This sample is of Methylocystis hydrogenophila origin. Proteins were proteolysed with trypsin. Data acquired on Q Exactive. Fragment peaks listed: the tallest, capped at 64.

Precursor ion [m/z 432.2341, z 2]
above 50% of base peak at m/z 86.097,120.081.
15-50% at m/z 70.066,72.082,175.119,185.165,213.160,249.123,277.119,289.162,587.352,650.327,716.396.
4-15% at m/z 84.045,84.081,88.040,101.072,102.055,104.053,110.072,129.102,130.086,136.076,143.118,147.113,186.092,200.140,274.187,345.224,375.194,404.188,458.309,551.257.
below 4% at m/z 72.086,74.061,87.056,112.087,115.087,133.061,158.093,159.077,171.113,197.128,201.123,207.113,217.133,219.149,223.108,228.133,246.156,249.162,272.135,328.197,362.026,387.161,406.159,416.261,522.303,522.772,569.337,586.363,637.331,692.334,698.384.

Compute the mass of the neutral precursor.
Computed: 862.454 Da. Method: (m/z − 1.00728) × 2.

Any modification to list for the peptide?
Nope.

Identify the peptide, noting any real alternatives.
FEELAVR
Conf.: 99%

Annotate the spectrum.
175.119 y1, 274.187 y2, 345.224 y3, 458.309 y4, 587.352 y5, 716.396 y6, 277.119 b2, 406.159 b3, 158.093 y1-17, 328.197 y3-17, 569.337 y5-18, 698.384 y6-18, 249.123 a2, 143.118 internal-AV-28, 171.113 internal-AV, 72.082 imm. V, 84.045 imm. E-18, 86.097 imm. L/I, 102.055 imm. E, 112.087 imm. R-17, 120.081 imm. F